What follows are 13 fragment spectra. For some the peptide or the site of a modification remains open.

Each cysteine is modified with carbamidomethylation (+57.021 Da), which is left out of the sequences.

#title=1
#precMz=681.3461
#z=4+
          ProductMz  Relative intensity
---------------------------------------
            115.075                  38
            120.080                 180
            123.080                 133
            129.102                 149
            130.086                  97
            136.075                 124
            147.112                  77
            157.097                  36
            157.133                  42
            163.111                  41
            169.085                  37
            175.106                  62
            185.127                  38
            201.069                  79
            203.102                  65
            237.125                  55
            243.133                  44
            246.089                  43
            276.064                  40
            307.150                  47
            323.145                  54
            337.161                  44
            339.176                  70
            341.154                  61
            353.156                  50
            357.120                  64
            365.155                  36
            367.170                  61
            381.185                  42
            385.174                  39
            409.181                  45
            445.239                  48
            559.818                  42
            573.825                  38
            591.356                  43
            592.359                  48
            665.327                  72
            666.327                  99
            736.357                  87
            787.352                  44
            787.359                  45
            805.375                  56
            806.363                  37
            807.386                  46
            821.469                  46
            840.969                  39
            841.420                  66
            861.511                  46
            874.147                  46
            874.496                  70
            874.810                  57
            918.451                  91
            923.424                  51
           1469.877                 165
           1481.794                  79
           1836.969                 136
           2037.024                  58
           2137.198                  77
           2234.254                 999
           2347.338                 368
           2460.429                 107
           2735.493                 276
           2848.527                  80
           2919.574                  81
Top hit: TTEQDLKDYFSTFGEVLM[Oxidation]VQVKK
Match probability: 60%
Close rivals: none of these (40%)
Assigned peaks: 120.080 = imm(F) | 129.102 = y1-H2O | 130.086 = y1-NH3 | 136.075 = imm(Y) | 147.112 = y1 | 175.106 = a2 | 203.102 = b2 | 573.825 = y10++ | 861.511 = y7 | 1481.794 = y13

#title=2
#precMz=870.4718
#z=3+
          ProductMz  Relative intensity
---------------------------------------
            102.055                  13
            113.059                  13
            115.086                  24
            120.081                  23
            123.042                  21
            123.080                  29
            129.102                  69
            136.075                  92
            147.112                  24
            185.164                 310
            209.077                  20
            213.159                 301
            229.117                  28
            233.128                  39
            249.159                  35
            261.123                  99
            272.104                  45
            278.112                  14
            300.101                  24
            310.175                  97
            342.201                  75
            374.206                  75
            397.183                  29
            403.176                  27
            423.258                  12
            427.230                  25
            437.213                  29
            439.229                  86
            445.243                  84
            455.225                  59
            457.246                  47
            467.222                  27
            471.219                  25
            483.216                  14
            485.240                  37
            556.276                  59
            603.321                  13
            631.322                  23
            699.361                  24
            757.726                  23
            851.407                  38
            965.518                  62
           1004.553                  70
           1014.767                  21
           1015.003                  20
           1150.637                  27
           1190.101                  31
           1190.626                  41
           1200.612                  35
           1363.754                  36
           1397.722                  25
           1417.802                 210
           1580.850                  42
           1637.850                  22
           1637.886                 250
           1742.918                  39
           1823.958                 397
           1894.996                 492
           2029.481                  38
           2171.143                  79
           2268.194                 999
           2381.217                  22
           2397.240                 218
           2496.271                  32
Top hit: IVEPYIAWGYPNLKSVNELIYK
Match probability: 99%
Close rivals: -
Assigned peaks: 102.055 = imm(E) | 129.102 = y1-H2O | 136.075 = imm(Y) | 147.112 = y1 | 185.164 = a2 | 213.159 = b2 | 229.117 = int. VE | 233.128 = int. PY-CO | 261.123 = int. PY | 310.175 = y2 | 342.201 = b3 | 374.206 = int. PYI | 423.258 = y3 | 445.243 = int. PYIA | 631.322 = int. PYIAW | 965.518 = y8 | 1004.553 = y17++ | 1417.802 = y12 | 1580.850 = y13 | 1637.886 = y14 | 1823.958 = y15 | 1894.996 = y16 | 2171.143 = y18 | 2268.194 = y19 | 2397.240 = y20

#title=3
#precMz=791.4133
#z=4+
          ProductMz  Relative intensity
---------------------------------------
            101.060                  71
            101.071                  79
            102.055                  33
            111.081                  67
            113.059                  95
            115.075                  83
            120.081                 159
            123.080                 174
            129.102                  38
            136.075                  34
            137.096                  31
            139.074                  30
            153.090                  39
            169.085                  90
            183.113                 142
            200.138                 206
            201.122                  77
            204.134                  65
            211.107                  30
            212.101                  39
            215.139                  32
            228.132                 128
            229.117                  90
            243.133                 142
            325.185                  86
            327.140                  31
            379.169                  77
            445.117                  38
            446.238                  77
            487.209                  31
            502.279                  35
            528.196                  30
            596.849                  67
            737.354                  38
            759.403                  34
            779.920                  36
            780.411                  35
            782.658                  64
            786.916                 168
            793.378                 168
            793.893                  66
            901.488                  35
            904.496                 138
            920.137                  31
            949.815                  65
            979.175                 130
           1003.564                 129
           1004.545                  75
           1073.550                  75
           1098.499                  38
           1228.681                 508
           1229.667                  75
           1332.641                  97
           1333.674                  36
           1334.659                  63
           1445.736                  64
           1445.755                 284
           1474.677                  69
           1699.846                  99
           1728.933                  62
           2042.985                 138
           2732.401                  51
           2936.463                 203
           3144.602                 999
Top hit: QVSDDLTERAATFGLILDDVSLTHLTFGK
Match probability: 60%
Close rivals: none of these (40%)
Assigned peaks: 101.071 = a1 | 102.055 = imm(E) | 120.081 = imm(F) | 129.102 = y1-H2O | 200.138 = a2 | 204.134 = y2 | 211.107 = b2-NH3 | 228.132 = b2 | 502.279 = y9++ | 528.196 = b5-NH3 | 737.354 = b14-H2O++ | 779.920 = y14++ | 786.916 = parent-H2O++++ | 793.893 = b15-H2O++ | 979.175 = y27+++ | 1003.564 = y9 | 1098.499 = b10-NH3 | 1445.755 = y13 | 1474.677 = b14-NH3 | 1699.846 = b16-H2O | 1728.933 = y16 | 2042.985 = b19-H2O

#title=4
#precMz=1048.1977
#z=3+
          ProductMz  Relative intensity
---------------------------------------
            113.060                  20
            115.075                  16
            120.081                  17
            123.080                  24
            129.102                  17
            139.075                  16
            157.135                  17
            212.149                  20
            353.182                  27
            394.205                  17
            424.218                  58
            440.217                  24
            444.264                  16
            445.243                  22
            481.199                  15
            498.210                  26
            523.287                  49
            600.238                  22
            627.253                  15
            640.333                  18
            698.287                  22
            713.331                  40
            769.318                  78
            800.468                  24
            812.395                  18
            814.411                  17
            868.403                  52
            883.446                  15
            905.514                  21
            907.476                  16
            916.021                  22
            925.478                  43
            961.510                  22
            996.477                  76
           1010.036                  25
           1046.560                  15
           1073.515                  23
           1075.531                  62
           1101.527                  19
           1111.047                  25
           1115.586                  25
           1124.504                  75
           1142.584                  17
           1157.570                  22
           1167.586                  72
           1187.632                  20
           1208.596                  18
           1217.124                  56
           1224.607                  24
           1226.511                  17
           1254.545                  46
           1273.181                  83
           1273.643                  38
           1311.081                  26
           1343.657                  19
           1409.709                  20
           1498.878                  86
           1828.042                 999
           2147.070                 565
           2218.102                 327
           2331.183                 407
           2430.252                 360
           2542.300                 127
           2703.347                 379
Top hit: GDGPICLVLAPTRELAQQVQQVAAEYCR
Match probability: 90%
Close rivals: -
Assigned peaks: 440.217 = b5 | 498.210 = y3 | 600.238 = b6 | 627.253 = y4 | 698.287 = y5 | 713.331 = b7 | 769.318 = y6 | 812.395 = b8 | 868.403 = y7 | 907.476 = b9-H2O | 925.478 = b9 | 1010.036 = b19++ | 1124.504 = y9 | 1157.570 = y20-NH3++ | 1187.632 = b22++ | 1343.657 = y23-NH3++ | 2147.070 = y18 | 2218.102 = y19 | 2331.183 = y20 | 2430.252 = y21 | 2703.347 = y23

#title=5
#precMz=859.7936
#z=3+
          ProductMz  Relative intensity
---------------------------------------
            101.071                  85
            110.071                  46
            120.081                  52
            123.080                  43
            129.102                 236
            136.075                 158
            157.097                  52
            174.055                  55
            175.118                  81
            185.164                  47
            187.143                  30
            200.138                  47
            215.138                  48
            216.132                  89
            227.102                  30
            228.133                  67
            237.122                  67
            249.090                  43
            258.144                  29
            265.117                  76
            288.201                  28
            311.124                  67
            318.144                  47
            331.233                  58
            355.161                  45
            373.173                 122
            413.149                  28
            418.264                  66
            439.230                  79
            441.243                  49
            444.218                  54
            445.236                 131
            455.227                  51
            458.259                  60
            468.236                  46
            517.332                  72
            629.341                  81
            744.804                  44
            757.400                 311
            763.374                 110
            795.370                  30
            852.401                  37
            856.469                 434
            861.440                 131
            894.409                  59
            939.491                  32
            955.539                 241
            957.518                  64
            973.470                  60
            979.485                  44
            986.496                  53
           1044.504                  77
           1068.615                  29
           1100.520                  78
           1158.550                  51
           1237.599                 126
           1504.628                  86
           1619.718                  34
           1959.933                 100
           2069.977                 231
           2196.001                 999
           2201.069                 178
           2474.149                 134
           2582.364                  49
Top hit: YTALDKWTNQLNSLNQAVVSKLA
Match probability: 60%
Close rivals: none of these (40%)
Assigned peaks: 101.071 = imm(Q) | 136.075 = imm(Y) | 237.122 = a2 | 265.117 = b2 | 318.144 = b3-H2O | 331.233 = y3 | 418.264 = y4 | 517.332 = y5 | 979.485 = b8

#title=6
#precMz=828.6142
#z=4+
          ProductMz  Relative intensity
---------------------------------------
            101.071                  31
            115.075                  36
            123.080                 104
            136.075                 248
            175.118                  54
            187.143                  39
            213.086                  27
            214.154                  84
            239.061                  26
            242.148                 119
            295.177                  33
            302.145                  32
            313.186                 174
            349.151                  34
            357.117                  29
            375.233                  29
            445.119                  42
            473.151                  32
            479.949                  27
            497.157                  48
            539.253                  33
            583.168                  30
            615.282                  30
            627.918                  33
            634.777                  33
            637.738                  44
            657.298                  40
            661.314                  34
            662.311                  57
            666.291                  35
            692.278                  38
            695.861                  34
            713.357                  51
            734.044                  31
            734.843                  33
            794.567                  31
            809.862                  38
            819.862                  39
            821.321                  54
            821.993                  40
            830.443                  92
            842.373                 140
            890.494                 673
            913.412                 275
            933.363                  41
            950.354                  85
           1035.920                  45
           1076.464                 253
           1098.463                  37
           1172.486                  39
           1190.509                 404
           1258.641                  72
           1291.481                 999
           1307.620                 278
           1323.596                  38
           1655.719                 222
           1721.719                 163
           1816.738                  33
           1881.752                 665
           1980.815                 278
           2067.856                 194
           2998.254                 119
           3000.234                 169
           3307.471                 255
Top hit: QLAPGM[Oxidation]VQQM[Oxidation]QSVCSDCNGEGEVINEKDR
Match probability: 90%
Close rivals: -
Assigned peaks: 101.071 = a1 | 175.118 = y1 | 214.154 = a2 | 242.148 = b2 | 295.177 = b3-H2O | 313.186 = b3 | 627.918 = y16+++ | 657.298 = int. PGM[Oxidation]VQQ | 661.314 = y5 | 713.357 = b7 | 1098.463 = y19++ | 1721.719 = y15 | 1881.752 = y16 | 1980.815 = y17 | 2067.856 = y18

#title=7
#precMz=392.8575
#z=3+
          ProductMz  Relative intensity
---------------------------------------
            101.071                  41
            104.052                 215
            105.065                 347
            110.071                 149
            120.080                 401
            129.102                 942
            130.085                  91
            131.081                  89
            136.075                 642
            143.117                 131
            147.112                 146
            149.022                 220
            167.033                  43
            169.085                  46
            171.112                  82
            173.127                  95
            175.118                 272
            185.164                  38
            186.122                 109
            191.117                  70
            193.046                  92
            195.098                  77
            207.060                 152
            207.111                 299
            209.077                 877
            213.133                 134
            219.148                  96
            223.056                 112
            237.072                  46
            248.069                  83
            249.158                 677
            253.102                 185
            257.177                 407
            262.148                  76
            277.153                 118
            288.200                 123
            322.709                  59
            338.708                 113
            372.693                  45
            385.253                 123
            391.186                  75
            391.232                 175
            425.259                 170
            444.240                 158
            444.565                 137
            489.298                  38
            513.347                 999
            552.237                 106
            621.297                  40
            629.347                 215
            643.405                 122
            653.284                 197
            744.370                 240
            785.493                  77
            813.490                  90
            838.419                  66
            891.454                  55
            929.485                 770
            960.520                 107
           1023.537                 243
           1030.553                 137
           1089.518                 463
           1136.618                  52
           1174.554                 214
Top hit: SCGKDGFHIR
Match probability: 99%
Close rivals: -
Assigned peaks: 110.071 = imm(H) | 120.080 = imm(F) | 175.118 = y1 | 213.133 = y3++ | 248.069 = b2 | 288.200 = y2 | 372.693 = y6++ | 425.259 = y3 | 629.347 = y5 | 744.370 = y6 | 929.485 = y8 | 1089.518 = y9

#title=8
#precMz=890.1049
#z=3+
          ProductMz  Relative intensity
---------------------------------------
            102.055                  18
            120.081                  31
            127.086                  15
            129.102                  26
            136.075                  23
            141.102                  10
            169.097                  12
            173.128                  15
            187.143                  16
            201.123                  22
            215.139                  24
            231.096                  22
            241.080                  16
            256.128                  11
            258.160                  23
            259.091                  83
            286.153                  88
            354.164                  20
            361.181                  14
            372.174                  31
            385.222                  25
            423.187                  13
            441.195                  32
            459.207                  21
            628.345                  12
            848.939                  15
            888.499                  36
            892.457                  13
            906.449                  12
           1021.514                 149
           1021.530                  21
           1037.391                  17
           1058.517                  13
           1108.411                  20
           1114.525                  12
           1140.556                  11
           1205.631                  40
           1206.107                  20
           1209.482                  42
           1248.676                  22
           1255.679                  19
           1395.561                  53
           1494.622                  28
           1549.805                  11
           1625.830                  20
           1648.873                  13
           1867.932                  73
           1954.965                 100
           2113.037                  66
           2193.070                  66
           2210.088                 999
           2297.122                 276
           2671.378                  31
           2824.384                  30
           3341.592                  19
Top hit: EELSPASSGNAVYDFFIGRELNPR
Match probability: 90%
Close rivals: -
Source protein: Delta(14)-sterol reductase LBR (Lbr, Q3U9G9)
Assigned peaks: 102.055 = a1 | 120.081 = imm(F) | 136.075 = imm(Y) | 141.102 = int. PA-CO | 169.097 = int. PA | 173.128 = int. LS-CO | 201.123 = int. LS | 231.096 = a2 | 241.080 = b2-H2O | 256.128 = int. SPA | 259.091 = b2 | 354.164 = b3-H2O | 372.174 = b3 | 441.195 = b4-H2O | 459.207 = b4 | 628.345 = y5 | 848.939 = y14++ | 1021.514 = y18++ | 1140.556 = y21-NH3++ | 1248.676 = y10 | 1625.830 = y13 | 1867.932 = y16 | 1954.965 = y17 | 2113.037 = y19 | 2193.070 = y20-NH3 | 2210.088 = y20 | 2297.122 = y21

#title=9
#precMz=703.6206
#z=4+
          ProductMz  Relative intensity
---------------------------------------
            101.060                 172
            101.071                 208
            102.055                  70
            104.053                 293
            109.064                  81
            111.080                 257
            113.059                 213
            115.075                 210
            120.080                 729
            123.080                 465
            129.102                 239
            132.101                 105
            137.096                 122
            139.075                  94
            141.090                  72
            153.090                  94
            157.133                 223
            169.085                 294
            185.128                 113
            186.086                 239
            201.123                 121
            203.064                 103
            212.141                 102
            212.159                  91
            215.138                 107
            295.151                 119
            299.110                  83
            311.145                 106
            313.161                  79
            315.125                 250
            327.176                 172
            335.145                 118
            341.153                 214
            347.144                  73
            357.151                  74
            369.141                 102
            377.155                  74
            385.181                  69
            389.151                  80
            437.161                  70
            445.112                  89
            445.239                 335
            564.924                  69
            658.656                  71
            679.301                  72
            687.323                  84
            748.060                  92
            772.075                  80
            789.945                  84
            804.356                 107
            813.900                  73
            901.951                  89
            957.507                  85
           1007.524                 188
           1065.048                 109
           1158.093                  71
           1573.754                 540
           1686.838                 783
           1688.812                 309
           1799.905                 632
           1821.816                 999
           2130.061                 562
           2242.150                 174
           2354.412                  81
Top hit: ANEALAIDTLLISDELFRHQDVATR
Match probability: 90%
Close rivals: -
Source protein: Protein pelota homolog (Pelo, Q80X73)
Assigned peaks: 101.071 = imm(Q) | 102.055 = imm(E) | 120.080 = imm(F) | 186.086 = b2 | 315.125 = b3 | 369.141 = b4-NH3 | 748.060 = y19+++ | 1007.524 = y17++ | 1065.048 = y18++ | 1573.754 = y13 | 1686.838 = y14 | 1799.905 = y15 | 2242.150 = y19

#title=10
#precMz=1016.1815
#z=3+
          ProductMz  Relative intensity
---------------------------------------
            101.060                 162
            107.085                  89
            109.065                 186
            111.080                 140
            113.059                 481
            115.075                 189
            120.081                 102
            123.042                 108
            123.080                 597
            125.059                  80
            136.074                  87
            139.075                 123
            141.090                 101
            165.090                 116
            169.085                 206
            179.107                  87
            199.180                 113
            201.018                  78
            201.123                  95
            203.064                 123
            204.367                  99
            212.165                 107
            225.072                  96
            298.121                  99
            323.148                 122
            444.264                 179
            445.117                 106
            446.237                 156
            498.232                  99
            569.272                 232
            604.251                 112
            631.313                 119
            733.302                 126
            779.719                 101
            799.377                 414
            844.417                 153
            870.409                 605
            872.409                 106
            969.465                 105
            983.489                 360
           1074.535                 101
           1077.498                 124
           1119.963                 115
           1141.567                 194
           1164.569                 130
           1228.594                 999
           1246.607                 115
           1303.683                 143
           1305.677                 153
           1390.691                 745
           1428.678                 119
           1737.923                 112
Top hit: ILGEDSSKNVFLSPMSISSALAMVFM[Oxidation]GAK
Match probability: 90%
Close rivals: -
Assigned peaks: 120.081 = imm(F) | 199.180 = a2 | 201.123 = y2-NH3 | 569.272 = y5 | 799.377 = y7 | 844.417 = b16-H2O++ | 870.409 = y8 | 872.409 = y17++ | 983.489 = y9 | 1141.567 = y11 | 1164.569 = y22-NH3++ | 1228.594 = y12 | 1303.683 = b12 | 1390.691 = b13

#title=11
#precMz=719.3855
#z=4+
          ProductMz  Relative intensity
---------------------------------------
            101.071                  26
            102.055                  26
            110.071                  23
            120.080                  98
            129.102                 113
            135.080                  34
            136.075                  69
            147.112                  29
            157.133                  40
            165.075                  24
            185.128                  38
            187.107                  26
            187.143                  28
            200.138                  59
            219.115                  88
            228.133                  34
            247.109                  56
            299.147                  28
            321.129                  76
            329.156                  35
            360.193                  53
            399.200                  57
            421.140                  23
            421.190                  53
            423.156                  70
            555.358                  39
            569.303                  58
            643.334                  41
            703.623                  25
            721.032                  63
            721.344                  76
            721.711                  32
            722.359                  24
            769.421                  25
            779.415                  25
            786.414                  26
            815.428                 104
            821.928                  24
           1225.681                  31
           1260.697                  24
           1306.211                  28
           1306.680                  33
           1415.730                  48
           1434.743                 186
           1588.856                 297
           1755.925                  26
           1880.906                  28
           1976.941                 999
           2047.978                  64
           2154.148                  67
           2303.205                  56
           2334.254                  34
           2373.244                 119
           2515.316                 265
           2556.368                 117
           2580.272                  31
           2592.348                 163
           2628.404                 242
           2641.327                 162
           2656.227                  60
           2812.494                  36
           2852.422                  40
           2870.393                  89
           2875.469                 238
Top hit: M[Oxidation]VLAAAGGVEHQQLLDLAQKHLSSVSR
Match probability: 60%
Close rivals: none of these (40%)
Assigned peaks: 101.071 = imm(Q) | 102.055 = imm(E) | 110.071 = imm(H) | 219.115 = a2 | 247.109 = b2 | 360.193 = b3 | 786.414 = b9 | 815.428 = y23+++ | 1225.681 = y11 | 2373.244 = y22 | 2515.316 = y24 | 2628.404 = y25

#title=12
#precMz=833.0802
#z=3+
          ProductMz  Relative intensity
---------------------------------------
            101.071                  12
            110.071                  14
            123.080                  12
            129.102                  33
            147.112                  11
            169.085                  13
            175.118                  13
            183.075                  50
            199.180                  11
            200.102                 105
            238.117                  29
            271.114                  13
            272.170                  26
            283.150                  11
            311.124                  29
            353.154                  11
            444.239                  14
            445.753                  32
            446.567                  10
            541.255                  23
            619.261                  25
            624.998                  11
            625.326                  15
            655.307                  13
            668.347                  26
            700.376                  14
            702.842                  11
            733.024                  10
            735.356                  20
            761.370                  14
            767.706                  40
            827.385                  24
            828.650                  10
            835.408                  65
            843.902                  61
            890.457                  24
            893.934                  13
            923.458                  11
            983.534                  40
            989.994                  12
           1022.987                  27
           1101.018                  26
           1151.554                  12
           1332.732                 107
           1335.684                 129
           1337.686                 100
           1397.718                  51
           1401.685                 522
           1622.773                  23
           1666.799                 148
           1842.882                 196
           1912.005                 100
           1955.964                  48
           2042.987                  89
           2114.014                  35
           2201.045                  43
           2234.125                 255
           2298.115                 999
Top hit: AQPSASLGVGYRTQPM[Oxidation]AAQAASYR
Match probability: 90%
Close rivals: -
Source protein: RNA-binding protein 14 (Rbm14, Q8C2Q3)
Assigned peaks: 101.071 = imm(Q) | 175.118 = y1 | 183.075 = b2-NH3 | 200.102 = b2 | 541.255 = y10++ | 843.902 = y15++ | 1842.882 = y17 | 1955.964 = y18 | 2042.987 = y19 | 2114.014 = y20 | 2201.045 = y21 | 2234.125 = y22-CH4SO | 2298.115 = y22

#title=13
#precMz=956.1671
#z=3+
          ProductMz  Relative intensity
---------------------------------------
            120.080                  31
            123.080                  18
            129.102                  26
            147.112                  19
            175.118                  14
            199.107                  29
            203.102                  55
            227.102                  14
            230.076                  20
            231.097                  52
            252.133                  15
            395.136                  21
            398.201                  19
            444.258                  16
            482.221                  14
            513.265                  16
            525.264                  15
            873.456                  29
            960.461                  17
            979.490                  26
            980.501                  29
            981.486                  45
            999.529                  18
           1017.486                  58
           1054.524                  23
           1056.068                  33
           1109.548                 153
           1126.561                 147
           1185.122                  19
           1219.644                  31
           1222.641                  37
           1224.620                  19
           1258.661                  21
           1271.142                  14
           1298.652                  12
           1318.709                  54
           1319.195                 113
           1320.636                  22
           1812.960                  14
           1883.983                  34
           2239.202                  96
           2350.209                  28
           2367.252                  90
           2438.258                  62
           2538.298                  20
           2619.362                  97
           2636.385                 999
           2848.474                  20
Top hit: TEPTAQQNLALQLAEKLGSLVENNER
Match probability: 90%
Close rivals: -
Assigned peaks: 175.118 = y1 | 199.107 = int. PT | 203.102 = a2 | 227.102 = int. EP | 231.097 = b2 | 398.201 = int. PTAQ | 482.221 = b5-H2O | 873.456 = y7 | 960.461 = y8 | 1017.486 = y9 | 1054.524 = b10 | 1056.068 = y19++ | 1219.644 = y22++ | 1258.661 = y11 | 1318.709 = y24++ | 1812.960 = y16 | 1883.983 = y17 | 2239.202 = y20 | 2350.209 = y21-NH3 | 2367.252 = y21 | 2438.258 = y22 | 2619.362 = y24-NH3 | 2636.385 = y24

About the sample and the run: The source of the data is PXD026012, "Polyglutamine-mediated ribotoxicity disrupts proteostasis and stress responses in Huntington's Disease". The study's record names Homo sapiens and Mus musculus. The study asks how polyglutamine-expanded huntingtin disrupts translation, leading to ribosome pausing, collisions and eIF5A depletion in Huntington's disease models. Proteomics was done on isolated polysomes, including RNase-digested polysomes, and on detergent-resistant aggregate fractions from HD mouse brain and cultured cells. Proteins were subjected to digestion with trypsin. The software merged each recognised isotope cluster into one peak at charge 1.